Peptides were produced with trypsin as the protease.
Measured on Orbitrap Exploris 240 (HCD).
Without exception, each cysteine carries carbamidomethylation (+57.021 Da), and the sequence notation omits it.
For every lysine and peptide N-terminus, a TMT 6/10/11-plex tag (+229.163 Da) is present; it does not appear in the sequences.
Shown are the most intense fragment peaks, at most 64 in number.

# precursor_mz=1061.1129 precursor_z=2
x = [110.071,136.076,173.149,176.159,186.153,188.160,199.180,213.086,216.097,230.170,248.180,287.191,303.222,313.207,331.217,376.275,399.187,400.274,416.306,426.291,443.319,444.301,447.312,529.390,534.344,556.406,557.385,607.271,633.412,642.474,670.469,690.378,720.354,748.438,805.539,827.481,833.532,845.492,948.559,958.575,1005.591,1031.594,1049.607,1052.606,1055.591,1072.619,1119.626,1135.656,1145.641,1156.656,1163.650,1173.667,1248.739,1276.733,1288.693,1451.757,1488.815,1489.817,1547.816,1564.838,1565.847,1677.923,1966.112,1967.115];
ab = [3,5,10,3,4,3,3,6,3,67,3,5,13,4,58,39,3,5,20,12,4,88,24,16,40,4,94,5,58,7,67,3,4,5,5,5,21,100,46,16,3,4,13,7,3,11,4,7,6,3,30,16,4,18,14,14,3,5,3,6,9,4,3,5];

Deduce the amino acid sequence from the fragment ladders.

The precursor m/z of 1061.1129 at charge 2+ translates to a neutral mass of 2120.211 Da.

The y ladder begins at 19.018 (water plus a proton) and is read from the C-terminus:
y1 376.275: +357.257 = K(+229.16)
y2 447.312: +71.037 = A
y3 534.344: +87.032 = S
y4 633.412: +99.068 = V
y5 748.438: +115.026 = D
y6 845.492: +97.054 = P
y7 958.575: +113.083 = L/I
y8 1072.619: +114.044 = N
y9 1173.667: +101.048 = T
y10 1288.693: +115.026 = D
y11 1451.757: +163.064 = Y
y12 1564.838: +113.081 = L/I
y13 1677.923: +113.085 = L/I
Gap from the last y ion to MH+: 443.30 = a gap that could be L/I + T, after taking off the terminal +229.16

b series from the N-terminal end, starting value H+ (1.007):
b1 331.217: +330.210 = T with the terminal +229.16
b2 444.301: +113.084 = L/I
b3 557.385: +113.084 = L/I
b4 670.469: +113.084 = L/I
b5 833.532: +163.063 = Y
b6 948.559: +115.027 = D
b7 1049.607: +101.048 = T
b8 1163.650: +114.043 = N
b9 1276.733: +113.083 = L/I
b11 1488.815: +212.082 = a gap that could be D + P

The peptide in the match is TIILYDTNLPDVSAK, at 2120.213 Da by calculation. The steps do not tell L from I, so the letters chosen there are not shown by the ladders.

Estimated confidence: very high
Fragment ions:
y1	376.275
y2	447.312
y3	534.344
y4	633.412
y5	748.438
y6	845.492
y7	958.575
y8	1072.619
y9	1173.667
y10	1288.693
y11	1451.757
y12	1564.838
y13	1677.923
b1	331.217
b2	444.301
b3	557.385
b4	670.469
b5	833.532
b6	948.559
b7	1049.607
b8	1163.650
b9	1276.733
b11	1488.815
y6-H2O	827.481
y8-NH3	1055.591
y12-NH3	1547.816
b2-H2O	426.291
b7-H2O	1031.594
b8-H2O	1145.641
a1	303.222
a2	416.306
a3	529.390
a4	642.474
a5	805.539
a8	1135.656
a9	1248.739
p-NH3^2+	1052.606
int PD	213.086
int TN	216.097
int PDVS	399.187
Imm-Y	136.076
intact tag	230.170
b11 M+1	1489.817
y12 M+1	1565.847